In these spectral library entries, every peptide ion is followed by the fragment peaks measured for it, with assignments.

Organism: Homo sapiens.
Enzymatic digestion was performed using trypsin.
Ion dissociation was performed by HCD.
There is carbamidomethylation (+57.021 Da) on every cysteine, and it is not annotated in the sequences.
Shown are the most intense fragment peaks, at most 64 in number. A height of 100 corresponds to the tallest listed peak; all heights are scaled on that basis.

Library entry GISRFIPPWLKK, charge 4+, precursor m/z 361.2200
| 504.294 | 100 | <internal ISRF>
| 143.118 | 94 | <a2>
| 476.299 | 43 |
| 129.103 | 39 | <y1-18>
| 391.210 | 35 | <internal SRF>
| 284.140 | 34 |
| 671.425 | 33 | <y5>
| 408.237 | 26 |
| 244.141 | 20 |
| 397.225 | 18 | <internal PWL>
| 211.181 | 17 |
| 574.370 | 16 | <y4>
| 388.293 | 14 | <y3>
| 275.208 | 14 | <y2>
| 242.187 | 13 |
| 147.113 | 12 | <y1>
| 227.114 | 12 |
| 130.087 | 11 | <y1-17>
| 622.373 | 10 | <internal PPWLK>
| 120.081 | 9 | <immonium F>
| 256.145 | 9 |
| 381.192 | 8 | <internal PPW>
| 414.246 | 8 | <b4>
| 768.475 | 8 | <y6>
| 561.315 | 7 | <b5>
| 171.113 | 7 | <b2>
| 233.165 | 7 |
| 363.214 | 7 |
| 525.320 | 7 | <internal PWLK>
| 272.176 | 6 |
| 257.198 | 6 | <y2-18>
| 238.653 | 6 |
| 159.092 | 6 | <immonium W>
| 183.015 | 6 |
| 640.381 | 6 |
| 326.232 | 5 |
| 390.226 | 5 |
| 533.321 | 3 | <a5>
| 300.170 | 3 |
| 494.278 | 3 | <internal IPPW>
| 287.180 | 2 |
| 308.221 | 2 |
| 343.015 | 2 |
| 129.094 | 2 |
| 543.328 | 2 |
| 251.201 | 2 |
| 653.417 | 2 |
| 1011.152 | 2 |
| 828.727 | 2 |
| 185.093 | 2 |
| 637.223 | 2 |
| 901.126 | 2 |
| 338.806 | 2 |
| 233.188 | 2 |
| 486.284 | 2 |
| 125.071 | 2 |
| 386.251 | 2 | <a4>
| 573.356 | 2 |
| 370.282 | 2 | <y3-18>
| 374.181 | 1 |
| 507.311 | 1 |
| 269.212 | 1 |
| 195.115 | 1 |
| 197.166 | 1 |
Conf.: 0.90

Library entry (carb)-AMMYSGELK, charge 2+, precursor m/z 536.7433
| 696.357 | 100 | <y6>
| 827.397 | 74 | <y7>
| 533.293 | 65 | <y5>
| 246.091 | 60 | <b2>
| 260.197 | 39 | <y2>
| 127.087 | 24 |
| 274.103 | 24 | <internal SGE>
| 175.090 | 22 |
| 446.261 | 22 | <y4>
| 147.113 | 19 | <y1>
| 628.342 | 18 |
| 958.437 | 16 | <y8>
| 437.166 | 15 | <internal YSGE>
| 129.102 | 15 | <y1-18>
| 267.116 | 14 | <internal MY-28>
| 203.085 | 14 |
| 136.076 | 13 | <immonium Y>
| 387.187 | 11 | <internal SGEL>
| 187.090 | 11 |
| 218.096 | 11 | <a2>
| 235.093 | 10 | <internal MM-28>
| 243.134 | 10 | <internal EL>
| 120.081 | 10 |
| 377.131 | 10 | <b3>
| 130.086 | 10 | <y1-17>
| 274.187 | 9 |
| 215.139 | 9 | <internal EL-28>
| 831.459 | 8 |
| 175.119 | 8 |
| 201.124 | 8 |
| 371.229 | 7 | <y3-18>
| 251.103 | 7 | <internal YS>
| 678.346 | 7 | <y6-18>
| 568.203 | 7 |
| 314.674 | 7 |
| 789.386 | 6 |
| 263.088 | 6 | <internal MM>
| 300.157 | 6 | <internal GEL>
| 295.111 | 6 | <internal MY>
| 187.072 | 6 | <internal GE>
| 242.186 | 6 | <y2-18>
| 409.171 | 6 |
| 522.259 | 5 |
| 845.478 | 5 |
| 531.290 | 5 |
| 603.346 | 5 |
| 550.260 | 5 |
| 145.061 | 5 | <internal SG>
| 290.114 | 5 |
| 684.431 | 5 |
| 732.390 | 5 |
| 617.326 | 4 |
| 299.062 | 4 |
| 729.389 | 4 |
| 402.246 | 4 |
| 389.243 | 4 | <y3>
| 261.123 | 4 |
| 419.154 | 4 |
| 540.207 | 4 |
| 505.232 | 4 |
| 486.294 | 4 |
| 577.241 | 3 |
| 809.386 | 3 | <y7-18>
| 515.282 | 3 | <y5-18>
Conf.: 0.99

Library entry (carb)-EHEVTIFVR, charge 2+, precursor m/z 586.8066
| 863.500 | 100 | <y7>
| 734.457 | 90 | <y6>
| 635.389 | 67 | <y5>
| 267.109 | 54 | <internal HE>
| 500.784 | 46 | <y8^2+>
| 249.099 | 35 | <internal HE-18>
| 175.119 | 35 | <y1>
| 120.081 | 34 | <immonium F>
| 310.115 | 34 | <b2>
| 439.158 | 28 | <b3>
| 578.291 | 25 | <precursor-17^2+>
| 129.103 | 21 |
| 636.403 | 21 |
| 301.187 | 20 |
| 293.088 | 17 |
| 239.114 | 16 | <internal HE-28>
| 421.256 | 16 | <y3>
| 221.104 | 16 |
| 565.298 | 16 |
| 396.151 | 15 |
| 378.141 | 15 |
| 136.076 | 15 |
| 534.342 | 15 | <y4>
| 422.131 | 14 |
| 201.124 | 13 | <internal VT>
| 147.113 | 11 |
| 215.139 | 10 | <internal TI>
| 556.301 | 10 |
| 480.257 | 10 |
| 393.725 | 10 |
| 272.172 | 9 |
| 244.093 | 9 |
| 265.093 | 9 |
| 451.238 | 9 |
| 404.229 | 8 | <y3-17>
| 183.113 | 8 | <internal VT-18>
| 845.491 | 8 | <y7-18>
| 229.118 | 8 | <internal EV>
| 199.181 | 8 |
| 130.087 | 7 |
| 411.162 | 7 | <a3>
| 538.221 | 6 |
| 257.162 | 6 | <y2-17>
| 247.108 | 6 |
| 970.466 | 6 |
| 708.368 | 6 |
| 593.343 | 6 |
| 614.261 | 6 |
| 173.129 | 6 | <internal VT-28>
| 745.389 | 5 |
| 159.077 | 5 |
| 274.188 | 5 | <y2>
| 555.316 | 5 |
| 964.477 | 5 |
| 315.130 | 5 |
| 547.792 | 5 |
| 243.134 | 5 |
| 197.129 | 5 | <internal TI-18>
| 158.092 | 5 | <y1-17>
| 265.119 | 5 |
| 621.260 | 5 | <b5-18>
| 871.437 | 5 |
| 531.265 | 4 |
| 312.155 | 4 |
Conf.: 0.99

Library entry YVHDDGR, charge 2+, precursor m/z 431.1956
| 300.130 | 100 | <y5^2+>
| 599.252 | 59 | <y5>
| 136.076 | 44 | <immonium Y>
| 235.144 | 34 | <a2>
| 462.194 | 34 | <y4>
| 232.140 | 22 | <y2>
| 110.071 | 22 | <immonium H>
| 349.664 | 21 | <y6^2+>
| 370.902 | 18 |
| 114.091 | 15 |
| 604.344 | 13 |
| 347.167 | 12 | <y3>
| 698.320 | 7 | <y6>
| 368.903 | 7 |
| 408.224 | 5 |
| 253.092 | 5 | <internal HD>
| 311.170 | 4 |
| 368.120 | 4 | <internal HDD>
| 400.197 | 4 | <b3>
| 582.226 | 4 | <y5-17>
| 257.112 | 4 |
| 129.102 | 3 |
| 413.676 | 3 |
| 229.118 | 3 |
| 263.139 | 3 | <b2>
| 201.123 | 3 |
| 352.889 | 3 |
| 302.676 | 3 |
| 507.292 | 2 |
| 388.911 | 2 |
| 237.134 | 2 | <internal VH>
| 147.112 | 2 |
| 382.186 | 2 | <b3-18>
| 422.679 | 2 | <precursor-17^2+>
| 175.119 | 2 | <y1>
| 391.198 | 2 |
| 719.372 | 2 |
| 458.240 | 2 |
| 133.085 | 2 |
| 203.102 | 2 |
| 443.152 | 2 |
| 386.915 | 1 |
| 294.181 | 1 |
| 197.128 | 1 |
| 215.114 | 1 | <y2-17>
| 183.111 | 1 |
| 166.061 | 1 |
| 220.107 | 1 |
| 332.143 | 1 |
| 581.250 | 1 |
| 120.080 | 1 |
| 234.123 | 1 |
| 354.657 | 1 |
| 169.134 | 1 |
| 631.360 | 1 |
Conf.: 0.99